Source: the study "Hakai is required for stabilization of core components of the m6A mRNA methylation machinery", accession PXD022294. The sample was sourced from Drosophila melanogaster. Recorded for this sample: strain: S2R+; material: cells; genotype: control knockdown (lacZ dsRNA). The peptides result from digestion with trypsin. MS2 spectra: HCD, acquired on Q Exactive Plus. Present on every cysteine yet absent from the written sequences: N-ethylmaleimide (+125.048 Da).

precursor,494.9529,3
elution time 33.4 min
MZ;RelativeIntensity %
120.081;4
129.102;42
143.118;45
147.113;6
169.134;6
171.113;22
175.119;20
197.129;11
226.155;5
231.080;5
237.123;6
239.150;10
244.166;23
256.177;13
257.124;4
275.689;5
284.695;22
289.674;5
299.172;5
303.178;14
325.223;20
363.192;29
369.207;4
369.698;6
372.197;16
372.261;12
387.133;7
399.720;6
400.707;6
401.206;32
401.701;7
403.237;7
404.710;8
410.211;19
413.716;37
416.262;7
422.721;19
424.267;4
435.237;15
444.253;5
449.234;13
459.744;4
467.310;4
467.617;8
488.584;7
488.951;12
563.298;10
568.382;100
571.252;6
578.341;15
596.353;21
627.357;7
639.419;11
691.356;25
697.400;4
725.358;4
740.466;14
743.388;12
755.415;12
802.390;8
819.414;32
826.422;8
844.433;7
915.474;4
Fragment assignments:
y1+: 147.113
y2+: 244.166
y3+: 372.261
y5+: 568.382
y5++: 284.695
y6+: 639.419
y7+: 740.466
y8++: 444.253
b2+: 256.177
b4+: 424.267
b6+: 596.353
b7+: 743.388
b7++: 372.197
b8+: 844.433
b8++: 422.721
b9+: 915.474
y1-H2O+: 129.102
y2-H2O+: 226.155
b2-NH3+: 239.150
b2-NH3++: 120.081
b6-H2O+: 578.341
b6-H2O++: 289.674
b7-H2O++: 363.192
b8-H2O+: 826.422
b8-H2O++: 413.716
b9-H2O++: 449.234
precursor-H2O+++: 488.951
internal-PV-CO: 169.134
internal-PV: 197.129
internal-PVK: 325.223
Candidate: VRPAATM[Oxidation]TAPVKPK (0.99)
Modifications: oxidation on M7
Mass error: -1.3 ppm
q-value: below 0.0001
Source protein: 205 kDa microtubule-associated protein (Map205, P23226)
Location: 972-985
Apparently also in the isolation window: AVQQM[Oxidation]LQR [z=2] - b2+ 171.113, y1+ 175.119, b3+ 299.172, y2+ 303.178, y3+ 416.262, y4+ 563.298, y5+ 691.356, y6+ 819.414